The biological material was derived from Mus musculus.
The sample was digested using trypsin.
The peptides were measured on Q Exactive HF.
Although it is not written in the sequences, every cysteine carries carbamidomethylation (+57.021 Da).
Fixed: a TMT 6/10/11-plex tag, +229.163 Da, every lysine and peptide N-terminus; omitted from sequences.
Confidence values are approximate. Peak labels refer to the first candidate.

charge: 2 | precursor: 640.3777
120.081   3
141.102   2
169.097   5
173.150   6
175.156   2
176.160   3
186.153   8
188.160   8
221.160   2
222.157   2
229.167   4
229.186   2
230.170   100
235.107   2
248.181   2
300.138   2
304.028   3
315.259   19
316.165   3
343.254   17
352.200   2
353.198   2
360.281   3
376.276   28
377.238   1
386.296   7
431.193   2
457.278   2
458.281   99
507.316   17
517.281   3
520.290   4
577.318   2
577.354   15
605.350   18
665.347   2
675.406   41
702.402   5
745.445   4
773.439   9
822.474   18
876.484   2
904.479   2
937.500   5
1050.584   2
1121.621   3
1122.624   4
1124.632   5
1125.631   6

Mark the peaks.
{"y1 +K": 376.276, "y2 +M": 507.316, "y4 +PA": 675.406, "y5 +F": 822.474, "y6 +D": 937.500, "b1 +L": 343.254, "b2 +D": 458.281, "b3 +F": 605.350, "b4 +P": 702.402, "b5 +A": 773.439, "b6 +M": 904.479, "a1": 315.259, "a3": 577.354, "a5": 745.445, "a6": 876.484, "int. PA-CO": 141.102, "int. PA": 169.097, "int. PAM": 300.138, "int. FPA": 316.165, "int. DFPA": 431.193, "imm F": 120.081, "whole tag": 230.170}

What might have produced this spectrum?
LDFPAMK (99%)

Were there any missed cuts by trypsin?
The peptide contains none.